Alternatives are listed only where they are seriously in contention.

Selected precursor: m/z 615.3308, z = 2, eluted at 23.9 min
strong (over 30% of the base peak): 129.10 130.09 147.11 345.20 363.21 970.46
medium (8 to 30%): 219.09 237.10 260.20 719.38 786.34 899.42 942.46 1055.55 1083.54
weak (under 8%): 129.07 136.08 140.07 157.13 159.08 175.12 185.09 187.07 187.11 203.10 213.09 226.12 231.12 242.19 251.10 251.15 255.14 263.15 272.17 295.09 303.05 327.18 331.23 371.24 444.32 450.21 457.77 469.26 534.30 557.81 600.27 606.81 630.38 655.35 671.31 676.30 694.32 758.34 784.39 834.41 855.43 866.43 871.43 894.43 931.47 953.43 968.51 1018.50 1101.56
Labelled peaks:
- y1 +K, 147.11
- y2 +I, 260.20
- y3 +A, 331.23
- y4 +L, 444.32
- y6 +GE, 630.38
- y8++ +QR, 457.77
- y10++ +AE, 557.81
- b2 +DA, 187.07
- b5 +EQR, 600.27
- b7 +GE, 786.34
- b8 +L, 899.42
- b8++, 450.21
- b9 +A, 970.46
- b10 +I, 1083.54
- y1-H2O, 129.10
- y1-NH3, 130.09
- y2-H2O, 242.19
- b9-NH3, 953.43
- a2, 159.08
- a7, 758.34
- a8, 871.43
- a9, 942.46
- a10, 1055.55
- p-NH3++, 606.81
Candidate peptides: {"DAEQRGELAIK": "weak, 50%", "DAEQRGELALK": "weak, 50%"}

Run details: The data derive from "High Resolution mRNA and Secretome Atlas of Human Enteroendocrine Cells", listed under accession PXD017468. The sample was sourced from Homo sapiens. Experimental condition: material: organoid conditioned medium; treatment: forskolin; dose: 10 µM; time: 24 h secretion after 5 days differentiation; extract: 10 kDa filtrate, endogenous peptides. Protease: trypsin. Measured on Q Exactive HF (HCD).